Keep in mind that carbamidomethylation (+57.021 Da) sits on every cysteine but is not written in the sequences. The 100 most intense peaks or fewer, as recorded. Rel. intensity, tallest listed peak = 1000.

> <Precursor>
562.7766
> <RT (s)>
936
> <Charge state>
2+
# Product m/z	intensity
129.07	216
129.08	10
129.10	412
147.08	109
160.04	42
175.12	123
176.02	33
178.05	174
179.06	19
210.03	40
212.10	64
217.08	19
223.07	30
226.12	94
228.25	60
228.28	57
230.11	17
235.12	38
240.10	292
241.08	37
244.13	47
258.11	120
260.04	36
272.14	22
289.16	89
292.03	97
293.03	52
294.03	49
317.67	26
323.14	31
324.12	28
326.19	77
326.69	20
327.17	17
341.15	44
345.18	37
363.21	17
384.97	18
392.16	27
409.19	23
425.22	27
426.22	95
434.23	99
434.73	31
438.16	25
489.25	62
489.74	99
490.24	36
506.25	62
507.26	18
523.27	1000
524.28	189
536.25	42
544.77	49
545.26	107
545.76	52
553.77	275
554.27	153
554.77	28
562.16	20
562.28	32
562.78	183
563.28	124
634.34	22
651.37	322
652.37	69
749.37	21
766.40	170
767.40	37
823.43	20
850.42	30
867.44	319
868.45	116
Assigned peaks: y1 +R (175.12), y2 +N (289.16), y3 +H (426.22), y4 +P (523.27), y5 +K (651.37), y5²⁺ (326.19), y6 +D (766.40), y7 +T (867.44), y7²⁺ (434.23), b2 +EQ (258.11), y2-NH3 (272.14), y3-NH3 (409.19), y4-NH3 (506.25), y5-NH3 (634.34), y5-NH3²⁺ (317.67), y6-NH3 (749.37), y7-NH3 (850.42), y7-H2O²⁺ (425.22), y8-H2O²⁺ (489.25), y8-NH3²⁺ (489.74), b2-H2O (240.10), b2-NH3 (241.08), b3-H2O (341.15), a2 (230.11), parent-H2O²⁺ (553.77), parent²⁺ (562.78), int TD (217.08), int PH (235.12), int DK (244.13), int TDK-H2O (327.17), int TDK (345.18), y5²⁺ M+1 (326.69), y7²⁺ M+1 (434.73), y8-NH3²⁺ M+1 (490.24), y4-NH3 M+1 (507.26), y4 M+1 (524.28), parent-H2O²⁺ M+1 (554.27), parent-H2O²⁺ M+2 (554.77), parent²⁺ M+1 (563.28), y5 M+1 (652.37), y6 M+1 (767.40), y7 M+1 (868.45)
ID: EQTDKPHNR [0.99]
Formula: C45H73N17O17 | Calculated monoisotopic mass: 1123.5370 Da | Share of listed intensity explained: 69% | Bond coverage: 7 of 8 | Protein: Replicase polyprotein 1a (DBV15_04073, A0A4S2KG74) | Neutral mass: 1123.539 Da | Order taken from the database: E1-Q2

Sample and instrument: This one is from Temnothorax nylanderi. The study asks how the cestode Anomotaenia brevis changes its ant intermediate host Temnothorax nylanderi, which lives longer and changes behaviour and colour when infected. Haemolymph proteomes of infected ants and uninfected ants were compared to find parasite-secreted proteins and shifts in host proteins. Protease for the digest: trypsin. Acquisition: HCD on Q Exactive HF.